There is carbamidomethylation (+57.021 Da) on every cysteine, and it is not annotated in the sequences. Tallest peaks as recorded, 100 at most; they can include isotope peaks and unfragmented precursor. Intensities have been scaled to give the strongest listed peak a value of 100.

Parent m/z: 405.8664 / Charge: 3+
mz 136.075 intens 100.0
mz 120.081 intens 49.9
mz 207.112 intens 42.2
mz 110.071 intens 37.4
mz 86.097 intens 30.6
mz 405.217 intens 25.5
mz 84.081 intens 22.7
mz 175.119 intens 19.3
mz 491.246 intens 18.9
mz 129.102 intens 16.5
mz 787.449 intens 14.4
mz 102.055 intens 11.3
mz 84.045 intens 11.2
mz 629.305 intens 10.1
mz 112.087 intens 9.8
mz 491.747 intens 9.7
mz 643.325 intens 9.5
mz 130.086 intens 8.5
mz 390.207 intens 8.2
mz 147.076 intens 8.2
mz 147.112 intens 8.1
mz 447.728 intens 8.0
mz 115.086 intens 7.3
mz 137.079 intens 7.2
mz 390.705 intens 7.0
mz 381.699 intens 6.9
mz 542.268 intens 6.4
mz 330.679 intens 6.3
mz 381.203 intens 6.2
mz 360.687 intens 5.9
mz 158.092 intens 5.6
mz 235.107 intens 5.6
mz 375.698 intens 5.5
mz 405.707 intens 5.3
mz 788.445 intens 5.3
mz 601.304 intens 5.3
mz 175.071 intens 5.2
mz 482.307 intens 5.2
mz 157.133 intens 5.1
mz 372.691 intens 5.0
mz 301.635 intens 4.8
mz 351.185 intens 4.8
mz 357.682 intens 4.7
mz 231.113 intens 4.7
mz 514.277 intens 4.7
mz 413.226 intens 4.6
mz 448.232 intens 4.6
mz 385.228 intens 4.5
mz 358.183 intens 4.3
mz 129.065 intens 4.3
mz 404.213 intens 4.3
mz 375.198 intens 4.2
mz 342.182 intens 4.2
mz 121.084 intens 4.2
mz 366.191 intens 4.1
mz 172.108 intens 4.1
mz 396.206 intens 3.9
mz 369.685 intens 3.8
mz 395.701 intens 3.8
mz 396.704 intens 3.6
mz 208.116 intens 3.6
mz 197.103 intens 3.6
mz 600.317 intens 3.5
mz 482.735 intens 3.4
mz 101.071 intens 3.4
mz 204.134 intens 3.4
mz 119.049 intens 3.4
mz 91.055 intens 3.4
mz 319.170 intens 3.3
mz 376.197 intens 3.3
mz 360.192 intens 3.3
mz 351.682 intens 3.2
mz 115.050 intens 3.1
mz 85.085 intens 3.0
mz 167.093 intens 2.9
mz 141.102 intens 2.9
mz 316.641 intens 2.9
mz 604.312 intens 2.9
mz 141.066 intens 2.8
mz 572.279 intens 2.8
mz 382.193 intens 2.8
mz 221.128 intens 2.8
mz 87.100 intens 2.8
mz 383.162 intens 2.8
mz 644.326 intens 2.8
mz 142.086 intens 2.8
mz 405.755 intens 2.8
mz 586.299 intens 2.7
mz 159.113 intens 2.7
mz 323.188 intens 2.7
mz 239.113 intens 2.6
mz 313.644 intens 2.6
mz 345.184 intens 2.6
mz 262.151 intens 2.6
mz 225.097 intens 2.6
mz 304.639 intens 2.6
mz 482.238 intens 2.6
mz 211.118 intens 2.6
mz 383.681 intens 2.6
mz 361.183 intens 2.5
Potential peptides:
1) AYSSFGGGR[Methyl]GSR (prob. 85%)
Mods: methylation on R9
Formula: C51H78N18O17
Theoretical neutral mass: 1214.5792 Da
Error: -1.5 ppm
Share of listed intensity explained: 42%
Measured neutral mass: 1214.577 Da
Stretches of unproven order: A1-Y2, G6-R9
Marked peaks: immonium R-NH3 112.087, immonium F 120.081, immonium F M+1 121.084, immonium Y 136.075, immonium Y M+1 137.079, y1-NH3 158.092, y1 175.119, a2 207.112, a2 M+1 208.116, b2 235.107, y2 262.151, y3 319.170, y7++ 330.679, y8-NH3++ 395.701, y8++ 404.213, y9++ 447.728, y9++ M+1 448.232, y10-H2O++ 482.238, y10-NH3++ 482.735, y10++ 491.246, y10++ M+1 491.747, y6-NH3 586.299, y7-NH3 643.325, y7-NH3 M+1 644.326

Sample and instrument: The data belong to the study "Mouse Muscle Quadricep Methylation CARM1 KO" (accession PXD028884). This one is from Mus musculus. The study asks how loss of the arginine methyltransferase CARM1 in skeletal muscle changes the protein arginine methylome. Quadriceps muscle from mice with a muscle-specific CARM1 knockout and from controls was digested, and methyl peptides were enriched by high pH strong cation exchange and by immunoaffinity purification for monomethyl, asymmetric dimethyl and symmetric dimethyl arginine. The sample: material: quadriceps muscle; genotype: CARM1 muscle knockout; extract: monomethyl arginine immunoaffinity enrichment. Protease for the digest: trypsin. Run on Q Exactive HF, fragmented with HCD.